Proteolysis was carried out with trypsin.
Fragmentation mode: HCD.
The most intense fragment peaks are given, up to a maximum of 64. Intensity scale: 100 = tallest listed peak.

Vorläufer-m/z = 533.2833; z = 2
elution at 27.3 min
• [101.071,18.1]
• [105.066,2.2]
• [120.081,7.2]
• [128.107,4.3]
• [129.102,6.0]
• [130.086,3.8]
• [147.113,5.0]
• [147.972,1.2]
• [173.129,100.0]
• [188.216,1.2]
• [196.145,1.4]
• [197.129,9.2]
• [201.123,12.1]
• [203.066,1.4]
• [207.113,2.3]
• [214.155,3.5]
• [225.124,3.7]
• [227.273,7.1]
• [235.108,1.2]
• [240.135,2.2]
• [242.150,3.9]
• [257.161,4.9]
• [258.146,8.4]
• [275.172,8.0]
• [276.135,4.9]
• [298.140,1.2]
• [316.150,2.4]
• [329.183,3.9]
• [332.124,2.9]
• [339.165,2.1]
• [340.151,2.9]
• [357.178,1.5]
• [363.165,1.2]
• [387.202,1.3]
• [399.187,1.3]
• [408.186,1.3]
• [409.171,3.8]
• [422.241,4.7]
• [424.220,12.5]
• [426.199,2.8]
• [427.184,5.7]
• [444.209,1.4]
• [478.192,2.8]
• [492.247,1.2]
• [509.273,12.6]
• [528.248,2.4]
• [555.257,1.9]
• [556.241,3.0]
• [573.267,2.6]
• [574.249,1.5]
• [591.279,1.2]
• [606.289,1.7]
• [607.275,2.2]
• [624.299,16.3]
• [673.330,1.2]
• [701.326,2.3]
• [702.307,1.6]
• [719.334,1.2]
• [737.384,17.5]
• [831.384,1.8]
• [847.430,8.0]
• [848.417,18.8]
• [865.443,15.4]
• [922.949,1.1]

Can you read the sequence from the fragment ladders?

With m/z 533.2833 and charge 2+, the precursor has a neutral mass of 1064.552 Da.

Here is the y series, read from the C-terminus and starting from water plus a proton (19.018):
y1 147.113: +128.095 = K
y2 275.172: +128.059 = Q
y3 422.241: +147.069 = F
y4 509.273: +87.032 = S
y5 624.299: +115.026 = D
y6 737.384: +113.085 = L/I
y7 865.443: +128.059 = Q
How far from the last y ion to MH+? 200.12 = a gap consistent with L/I + S, or T + V

The b series is read from the N-terminus and starts from a proton (1.007):
b2 201.123: +200.116 = a gap consistent with L/I + S, or T + V
b3 329.183: +128.060 = Q

Reading, N- to C-terminus: [200.116]QLDSFQK (unresolved stretches are given as masses). L is written for L/I.

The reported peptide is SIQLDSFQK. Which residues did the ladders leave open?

200.116: SI, 200.116 by calculation
Whole peptide: calculated 1064.550 Da, measured 1064.552.

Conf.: secure, 99%
Identified fragments: Imm-Q 101.07, Imm-F 120.08, y1-H2O 129.10, y1-NH3 130.09, y1 147.11, a2 173.13, b2 201.12, DS internal 203.07, SF-CO internal 207.11, IQ-CO internal 214.16, SF internal 235.11, IQ internal 242.15, y2-H2O 257.16, y2-NH3 258.15, y2 275.17, FQ internal 276.14, LDS-H2O internal 298.14, LDS internal 316.15, b3 329.18, QLD internal 357.18, SFQ internal 363.17, y3 422.24, y7-H2O++ 424.22, QLDS internal 444.21, DSFQ internal 478.19, y4-NH3 492.25, y4 509.27, y5-H2O 606.29, y5-NH3 607.28, y5 624.30, y6 737.38, y7-H2O 847.43, y7-NH3 848.42, y7 865.44